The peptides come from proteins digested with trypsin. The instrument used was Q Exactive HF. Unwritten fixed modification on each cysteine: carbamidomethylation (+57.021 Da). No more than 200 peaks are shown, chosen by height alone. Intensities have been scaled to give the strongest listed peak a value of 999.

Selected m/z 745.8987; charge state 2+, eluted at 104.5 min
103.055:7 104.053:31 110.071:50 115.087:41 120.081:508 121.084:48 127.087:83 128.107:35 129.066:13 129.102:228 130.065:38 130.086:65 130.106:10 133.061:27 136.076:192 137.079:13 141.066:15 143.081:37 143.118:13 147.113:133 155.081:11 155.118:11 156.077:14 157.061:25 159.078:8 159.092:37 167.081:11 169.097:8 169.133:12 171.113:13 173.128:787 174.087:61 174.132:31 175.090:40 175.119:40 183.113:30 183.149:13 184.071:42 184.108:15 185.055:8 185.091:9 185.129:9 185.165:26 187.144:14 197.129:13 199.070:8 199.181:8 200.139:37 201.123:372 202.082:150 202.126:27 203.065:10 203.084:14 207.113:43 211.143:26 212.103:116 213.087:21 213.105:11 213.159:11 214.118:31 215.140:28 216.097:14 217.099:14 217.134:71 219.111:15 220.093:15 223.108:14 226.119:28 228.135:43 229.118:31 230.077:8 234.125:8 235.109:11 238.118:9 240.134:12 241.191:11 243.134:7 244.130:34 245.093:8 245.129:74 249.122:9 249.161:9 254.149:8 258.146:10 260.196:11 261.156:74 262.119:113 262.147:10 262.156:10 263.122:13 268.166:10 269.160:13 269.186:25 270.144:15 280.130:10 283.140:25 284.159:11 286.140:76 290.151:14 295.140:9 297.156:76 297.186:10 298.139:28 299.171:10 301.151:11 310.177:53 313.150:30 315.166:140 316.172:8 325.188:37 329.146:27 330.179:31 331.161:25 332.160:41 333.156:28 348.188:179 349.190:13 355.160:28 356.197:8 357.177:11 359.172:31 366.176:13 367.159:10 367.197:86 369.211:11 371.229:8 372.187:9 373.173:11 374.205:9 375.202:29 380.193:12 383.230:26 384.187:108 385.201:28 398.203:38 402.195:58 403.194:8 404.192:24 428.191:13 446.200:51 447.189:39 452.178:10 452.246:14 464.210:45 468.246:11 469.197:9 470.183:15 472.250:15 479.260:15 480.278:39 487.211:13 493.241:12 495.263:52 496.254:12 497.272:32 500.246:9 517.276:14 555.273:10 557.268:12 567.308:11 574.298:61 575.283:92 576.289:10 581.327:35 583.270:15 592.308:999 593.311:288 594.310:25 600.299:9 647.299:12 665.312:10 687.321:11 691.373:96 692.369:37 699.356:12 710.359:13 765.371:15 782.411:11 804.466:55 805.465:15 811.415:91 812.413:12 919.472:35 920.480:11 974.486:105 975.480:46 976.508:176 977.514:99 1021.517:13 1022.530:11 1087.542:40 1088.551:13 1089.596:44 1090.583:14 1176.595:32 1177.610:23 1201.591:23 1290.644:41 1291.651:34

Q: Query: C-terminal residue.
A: Lysine, K.

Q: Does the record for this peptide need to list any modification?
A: Negative.

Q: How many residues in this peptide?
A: Length: 14 residues.

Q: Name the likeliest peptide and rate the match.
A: TVNSLGDLVPFSNK (0.99)

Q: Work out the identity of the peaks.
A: y(1) at 147.113; y(2) at 261.156; y(3) at 348.188; y(4) at 495.263; y(5) at 592.308; y(6) at 691.373; y(7) at 804.466; y(9) at 976.508; y(10) at 1089.596; b(2) at 201.123; b(3) at 315.166; b(4) at 402.195; b(7) at 687.321; y(1)-H2O at 129.102; y(1)-NH3 at 130.086; y(2)-NH3 at 244.130; y(3)-H2O at 330.179; y(3)-NH3 at 331.161; y(5)-H2O at 574.298; y(5)-NH3 at 575.283; b(2)-H2O at 183.113; b(3)-H2O at 297.156; b(3)-NH3 at 298.139; b(4)-H2O at 384.187; b(5)-H2O at 497.272; b(6)-NH3 at 555.273; b(8)-H2O at 782.411; a(2) at 173.128; a(4) at 374.205; LG-CO internal at 143.118; VP-CO internal at 169.133; LG internal at 171.113; NS-CO internal at 174.087; NS-H2O internal at 184.071; LV-CO internal at 185.165; VP internal at 197.129; NS internal at 202.082; FS-CO internal at 207.113; LV internal at 213.159; VN internal at 214.118; FS-H2O internal at 217.099; PF-CO internal at 217.134; DL internal at 229.118; FS internal at 235.109; SLG-H2O internal at 240.134; PF internal at 245.129; SLG internal at 258.146; VNS-H2O internal at 283.140; LGD internal at 286.140; VNS internal at 301.151; PFS internal at 332.160; NSLG internal at 372.187; SLGD internal at 373.173; PFSN internal at 446.200; F immonium at 120.081; F immonium isotope at 121.084; y(1)-H2O isotope at 130.106; a(2) isotope at 174.132; b(2) isotope at 202.126; NS internal isotope at 203.084; y(2) isotope at 262.156; b(3) isotope at 316.172; y(3) isotope at 349.190; y(5)-NH3 isotope at 576.289; y(5) isotope at 593.311; y(5) 2nd isotope at 594.310; y(7) isotope at 805.465; y(9) isotope at 977.514